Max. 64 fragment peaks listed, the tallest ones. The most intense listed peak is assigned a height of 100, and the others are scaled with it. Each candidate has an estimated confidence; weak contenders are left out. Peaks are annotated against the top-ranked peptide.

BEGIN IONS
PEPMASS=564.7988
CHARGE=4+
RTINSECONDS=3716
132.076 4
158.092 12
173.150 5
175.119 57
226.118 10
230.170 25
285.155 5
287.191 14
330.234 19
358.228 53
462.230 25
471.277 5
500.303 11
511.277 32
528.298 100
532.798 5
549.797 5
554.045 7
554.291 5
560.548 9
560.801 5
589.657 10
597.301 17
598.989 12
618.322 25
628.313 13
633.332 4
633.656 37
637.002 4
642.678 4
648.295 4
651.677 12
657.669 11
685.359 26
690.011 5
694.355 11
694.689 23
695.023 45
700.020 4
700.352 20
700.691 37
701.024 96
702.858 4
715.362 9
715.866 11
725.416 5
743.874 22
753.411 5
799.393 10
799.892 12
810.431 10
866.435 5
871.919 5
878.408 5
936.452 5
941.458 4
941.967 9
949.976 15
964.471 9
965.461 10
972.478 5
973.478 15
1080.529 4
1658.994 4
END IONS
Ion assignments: nothing assigned
Hits: unassigned

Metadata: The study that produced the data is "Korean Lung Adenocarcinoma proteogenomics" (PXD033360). Source species: Homo sapiens. Sample conditions: material: lung tissue; clinical group: never-smoker lung adenocarcinoma without EGFR or ALK alteration; extract: tryptic peptides, high-pH reversed-phase fraction, global proteome; fraction: 2. Digestion was done with trypsin. Instrument: Q Exactive (fragmentation by HCD).